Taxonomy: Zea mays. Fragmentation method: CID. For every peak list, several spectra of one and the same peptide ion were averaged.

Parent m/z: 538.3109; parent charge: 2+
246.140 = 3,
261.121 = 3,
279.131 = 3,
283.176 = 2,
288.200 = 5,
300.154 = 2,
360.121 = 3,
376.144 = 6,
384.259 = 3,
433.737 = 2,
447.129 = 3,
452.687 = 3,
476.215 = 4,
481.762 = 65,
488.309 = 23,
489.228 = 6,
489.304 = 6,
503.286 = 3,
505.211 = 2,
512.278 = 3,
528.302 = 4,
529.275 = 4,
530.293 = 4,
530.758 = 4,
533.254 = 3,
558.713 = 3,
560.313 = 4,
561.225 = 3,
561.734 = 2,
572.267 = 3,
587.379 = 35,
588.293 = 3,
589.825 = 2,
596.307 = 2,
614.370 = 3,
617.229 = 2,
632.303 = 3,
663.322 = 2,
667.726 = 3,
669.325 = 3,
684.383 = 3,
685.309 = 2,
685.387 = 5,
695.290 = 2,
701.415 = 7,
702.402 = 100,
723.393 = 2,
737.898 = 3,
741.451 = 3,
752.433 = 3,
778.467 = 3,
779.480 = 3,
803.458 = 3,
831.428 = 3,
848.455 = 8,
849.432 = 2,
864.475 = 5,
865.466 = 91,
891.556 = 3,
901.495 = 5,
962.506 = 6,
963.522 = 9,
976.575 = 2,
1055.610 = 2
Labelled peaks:
288.200: y2
488.309: y4
587.379: y5
702.402: y6
865.466: y7
962.506: y8
481.762: y8(2+)
489.228: b4
588.293: b5
901.495: b8
384.259: y3-NH3
684.383: y6-H2O
685.387: y6-NH3
848.455: y7-NH3
261.121: internal PY
376.144: internal PYN[Deamidated]
489.304: y4 M+1
Call: LPYN[Deamidated]VSLIR (99%)
Molecular formula: C50H82N12O14
Intensity explained: 72%
Bond coverage: 7 of 8
Source protein: Phosphoenolpyruvate carboxylase 1 (PEP1, P04711)
Organism: Zea mays
Residues the ladder does not order: S6-L7